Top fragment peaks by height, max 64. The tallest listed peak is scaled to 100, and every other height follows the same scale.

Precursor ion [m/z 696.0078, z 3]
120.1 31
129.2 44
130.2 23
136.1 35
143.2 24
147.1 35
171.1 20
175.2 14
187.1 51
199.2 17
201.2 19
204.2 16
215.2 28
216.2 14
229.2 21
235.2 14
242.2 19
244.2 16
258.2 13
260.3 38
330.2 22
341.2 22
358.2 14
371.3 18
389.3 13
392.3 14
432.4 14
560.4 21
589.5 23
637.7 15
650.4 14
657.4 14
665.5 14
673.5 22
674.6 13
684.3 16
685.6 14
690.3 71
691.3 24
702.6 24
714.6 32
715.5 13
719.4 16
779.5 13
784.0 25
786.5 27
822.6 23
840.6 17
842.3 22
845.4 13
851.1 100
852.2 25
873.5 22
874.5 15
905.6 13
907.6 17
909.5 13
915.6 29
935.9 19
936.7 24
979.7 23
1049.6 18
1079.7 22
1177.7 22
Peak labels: 147.1 is y1 +K; 260.3 is y2 +L; 389.3 is y3 +E; 665.5 is y5 +YL; 909.5 is y7 +DE; 1079.7 is y9 +GI; 657.4 is y11++ +PH; 714.6 is y13++ +GG; 822.6 is y15++ +SE; 851.1 is y16++ +G; 907.6 is y17++ +L; 935.9 is y18++ +G; 979.7 is y19++ +S; 1177.7 is b13; 589.5 is b13++; 129.2 is y1-H2O; 242.2 is y2-H2O; 371.3 is y3-H2O; 199.2 is b2-NH3; 702.6 is b15-H2O++; 784.0 is b16-H2O++; 840.6 is b17-H2O++; 690.3 is prec-H2O+++; 136.1 is imm Y
Potential peptides:
#1 QSGLGSEGGPHGIDEYLELK (confident)
Modified residues: none; Elemental formula: C90H140N24O33; Precursor mass error: +0.1 ppm; Intensity explained: 47%; Protein match: Succinate-semialdehyde dehydrogenase (A0A913YNU7); Protein's organism: Exaiptasia diaphana; Order not shown by the fragments: S6-E7, P10-H11, G12-I13, D14-E15, Y16-L17

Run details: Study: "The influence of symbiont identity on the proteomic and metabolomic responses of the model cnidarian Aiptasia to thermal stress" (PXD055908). Derived from Exaiptasia diaphana. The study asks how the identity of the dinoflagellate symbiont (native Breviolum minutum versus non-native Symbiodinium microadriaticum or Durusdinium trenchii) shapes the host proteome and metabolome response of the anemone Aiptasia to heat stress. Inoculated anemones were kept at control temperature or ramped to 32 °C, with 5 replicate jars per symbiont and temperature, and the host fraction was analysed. Sample details: material: host tissue fraction (symbionts removed). Protease used: trypsin. How were the spectra acquired? On Orbitrap Fusion Lumos, using HCD. Fragment masses are of low resolution, good to about 0.5 m/z.